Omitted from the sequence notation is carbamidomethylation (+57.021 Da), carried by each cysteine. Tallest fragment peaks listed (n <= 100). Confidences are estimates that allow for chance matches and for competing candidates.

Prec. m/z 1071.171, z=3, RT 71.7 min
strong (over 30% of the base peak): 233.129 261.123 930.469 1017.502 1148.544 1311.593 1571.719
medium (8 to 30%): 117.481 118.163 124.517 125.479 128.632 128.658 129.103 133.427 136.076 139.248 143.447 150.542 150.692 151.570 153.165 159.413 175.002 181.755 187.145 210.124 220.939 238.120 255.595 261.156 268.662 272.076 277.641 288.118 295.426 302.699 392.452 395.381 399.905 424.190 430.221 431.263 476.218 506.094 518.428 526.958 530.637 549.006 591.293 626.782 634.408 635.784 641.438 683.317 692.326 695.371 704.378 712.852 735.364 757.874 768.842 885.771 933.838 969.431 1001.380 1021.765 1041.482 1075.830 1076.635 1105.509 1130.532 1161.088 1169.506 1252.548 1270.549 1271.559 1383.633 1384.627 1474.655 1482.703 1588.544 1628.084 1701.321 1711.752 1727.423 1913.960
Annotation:
431.263	y4
591.293	y5 +C
704.378	y6 +L
930.469	y8 +PE
1017.502	y9 +S
1148.544	y10 +M
1311.593	y11 +Y
1474.655	y12 +Y
1571.719	y13 +P
735.364	b6
969.431	b8 +SM(ox)
1169.506	b10 +AE
1270.549	b11 +T
635.784	b11^2+
1383.633	b12 +L
692.326	b12^2+
1482.703	b13 +V
129.103	y1-H2O
1130.532	y10-H2O
1711.752	y15-H2O
476.218	b8-H2O^2+
1105.509	b10-CH4SO
1252.548	b11-H2O
626.782	b11-H2O^2+
683.317	b12-H2O^2+
233.129	int PY-CO
261.123	int PY
136.076	immonium Y
1384.627	b12 M+1
ID: KLNSEYSM(ox)AETLVGTPYYMSPELCQGVK (confidence 99%)
Elemental formula: C140H219N33O47S3; Matched intensity: 52%; Bond coverage: 15 of 27; Source protein: Serine/threonine-protein kinase Nek9 (NEK9, Q8TD19); Position in protein: 200-227; Organism: Homo sapiens; Observed mass: 3210.491 Da; Order not fixed by the main ion series: K1-Y6, S7-M8, A9-E10, G14-T15, P21-E22, Q25-K28

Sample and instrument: The sample was sourced from Homo sapiens. Recorded for this sample: clinical group: histologically normal; time: adult; material: testis; extract: basic reversed-phase peptide fractionation; method: basic reversed-phase fractionation, LTQ Orbitrap Elite; fraction: 19. The sample was digested using trypsin. For these spectra the fragmentation method was HCD.